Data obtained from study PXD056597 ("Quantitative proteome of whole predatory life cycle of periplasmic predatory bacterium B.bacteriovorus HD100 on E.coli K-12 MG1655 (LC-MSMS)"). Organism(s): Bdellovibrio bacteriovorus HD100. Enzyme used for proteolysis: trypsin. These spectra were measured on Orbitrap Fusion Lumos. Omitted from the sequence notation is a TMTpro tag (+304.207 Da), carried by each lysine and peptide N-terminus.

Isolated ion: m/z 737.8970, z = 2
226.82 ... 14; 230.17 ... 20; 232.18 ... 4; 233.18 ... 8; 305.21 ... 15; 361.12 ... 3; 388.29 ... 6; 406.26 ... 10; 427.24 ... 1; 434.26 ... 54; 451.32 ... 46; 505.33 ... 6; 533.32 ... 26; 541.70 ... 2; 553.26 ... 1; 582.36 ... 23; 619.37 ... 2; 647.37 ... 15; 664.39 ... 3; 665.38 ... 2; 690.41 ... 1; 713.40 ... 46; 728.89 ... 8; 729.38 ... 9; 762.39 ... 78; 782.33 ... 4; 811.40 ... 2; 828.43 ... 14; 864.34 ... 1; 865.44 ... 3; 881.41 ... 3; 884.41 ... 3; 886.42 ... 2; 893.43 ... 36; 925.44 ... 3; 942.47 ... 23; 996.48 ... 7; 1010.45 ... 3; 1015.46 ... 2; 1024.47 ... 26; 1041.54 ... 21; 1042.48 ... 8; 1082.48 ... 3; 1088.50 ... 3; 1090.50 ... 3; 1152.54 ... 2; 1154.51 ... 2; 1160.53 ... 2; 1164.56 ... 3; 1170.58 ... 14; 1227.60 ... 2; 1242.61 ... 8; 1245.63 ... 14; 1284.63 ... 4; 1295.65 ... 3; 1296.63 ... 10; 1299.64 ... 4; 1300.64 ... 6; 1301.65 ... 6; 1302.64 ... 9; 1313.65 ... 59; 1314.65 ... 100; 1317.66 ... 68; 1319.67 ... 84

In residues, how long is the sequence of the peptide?
7 residues.

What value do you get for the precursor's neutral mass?
The neutral mass is 1473.779 Da, from (m/z − 1.00728) × 2.

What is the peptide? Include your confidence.
EVNDMMK
ID confidence: 99%
Other contenders: none

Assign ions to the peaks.
y(1) 451.32
y(2) 582.36
y(3) 713.40
y(4) 828.43
y(5) 942.47
y(6) 1041.54
b(1) 434.26
b(2) 533.32
b(3) 647.37
b(4) 762.39
b(5) 893.43
b(6) 1024.47
y(4)-17 811.40
y(5)-17 925.44
a(1) 406.26
a(2) 505.33
a(3) 619.37
a(5) 865.44
a(6) 996.48
precursor-18^2 728.89
precursor-17^2 729.38
int NDM 361.12
intact tag 305.21

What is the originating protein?
Uncharacterized protein (Bd2737, Q6MJN5), residues 96 to 102.

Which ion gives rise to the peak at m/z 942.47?
m/z 942.47: y(5), the last 5 residues (NDMMK), charge 1+.

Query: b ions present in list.
b1, b2, b3, b4, b5 and b6.

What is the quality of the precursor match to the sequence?
Theoretical m/z = 737.8981, thus error = -1.5 ppm.